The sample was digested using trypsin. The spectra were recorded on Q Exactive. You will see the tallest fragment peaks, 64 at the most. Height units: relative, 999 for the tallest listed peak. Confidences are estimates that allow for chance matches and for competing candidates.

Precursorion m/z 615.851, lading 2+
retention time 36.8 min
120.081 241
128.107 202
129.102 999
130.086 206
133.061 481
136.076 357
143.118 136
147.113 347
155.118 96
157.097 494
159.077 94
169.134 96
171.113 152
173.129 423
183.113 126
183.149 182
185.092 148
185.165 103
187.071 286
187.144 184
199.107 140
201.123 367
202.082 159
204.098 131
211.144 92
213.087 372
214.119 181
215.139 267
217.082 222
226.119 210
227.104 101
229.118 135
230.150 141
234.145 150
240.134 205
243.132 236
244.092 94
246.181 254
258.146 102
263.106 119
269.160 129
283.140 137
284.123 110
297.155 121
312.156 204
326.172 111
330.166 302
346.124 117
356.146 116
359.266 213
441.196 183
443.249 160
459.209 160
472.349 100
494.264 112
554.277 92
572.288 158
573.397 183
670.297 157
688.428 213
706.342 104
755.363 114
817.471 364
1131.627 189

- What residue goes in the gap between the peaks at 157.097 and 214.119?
  Gap: 57.022 | Match: glycine (G) | Residue mass: 57.021

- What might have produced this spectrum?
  {"VGGSLEDTLLVK": 0.99}

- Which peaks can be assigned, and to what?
  129.10 a_2
130.09 y_1-NH3
147.11 y_1
157.10 b_2
202.08 internal GGS
214.12 b_3
240.13 internal GSL-H2O
246.18 y_2
258.15 internal GSL
283.14 b_4-H2O
312.16 internal SLE-H2O
330.17 internal SLE
346.12 internal EDT
359.27 y_3
443.25 internal DTLL
459.21 internal LEDT
472.35 y_4
573.40 y_5
688.43 y_6
817.47 y_7
1131.63 y_11

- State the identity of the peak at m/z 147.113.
  The annotation at m/z 147.113 is y_1, which stands for the last residue (K), charge 1+.